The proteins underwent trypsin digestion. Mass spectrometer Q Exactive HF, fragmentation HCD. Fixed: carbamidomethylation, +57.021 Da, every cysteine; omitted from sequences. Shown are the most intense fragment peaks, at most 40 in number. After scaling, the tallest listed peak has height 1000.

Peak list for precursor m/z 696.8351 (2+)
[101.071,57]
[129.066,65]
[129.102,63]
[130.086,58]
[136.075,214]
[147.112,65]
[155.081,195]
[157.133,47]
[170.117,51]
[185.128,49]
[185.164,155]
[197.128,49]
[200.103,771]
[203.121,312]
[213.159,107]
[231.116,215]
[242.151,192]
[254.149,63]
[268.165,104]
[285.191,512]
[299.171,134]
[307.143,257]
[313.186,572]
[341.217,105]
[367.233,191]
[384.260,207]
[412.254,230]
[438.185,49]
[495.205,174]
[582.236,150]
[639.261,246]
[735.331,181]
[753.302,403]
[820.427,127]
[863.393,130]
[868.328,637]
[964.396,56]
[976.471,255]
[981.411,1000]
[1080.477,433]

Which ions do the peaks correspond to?
* 101.071 = a2+
* 129.066 = b2+
* 129.102 = y1-H2O+
* 130.086 = y1-NH3+
* 147.112 = y1+
* 157.133 = AL-CO internal
* 185.128 = AL internal
* 185.164 = LV-CO internal
* 200.103 = b3+
* 213.159 = LV internal
* 242.151 = GAL internal
* 285.191 = a4+
* 307.143 = y2+
* 313.186 = b4+
* 341.217 = GALV internal
* 384.260 = a5+
* 412.254 = b5+
* 438.185 = y3+
* 495.205 = y4+
* 582.236 = y5+
* 639.261 = y6+
* 753.302 = y7+
* 868.328 = y8+
* 981.411 = y9+
* 1080.477 = y10+

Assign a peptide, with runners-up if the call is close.
1) AGALVIDNGSGMCK	0.99

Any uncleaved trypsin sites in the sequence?
The peptide contains none.

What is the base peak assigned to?
It is y9+ at m/z 981.411: the last 9 residues (IDNGSGMCK), charge 1+.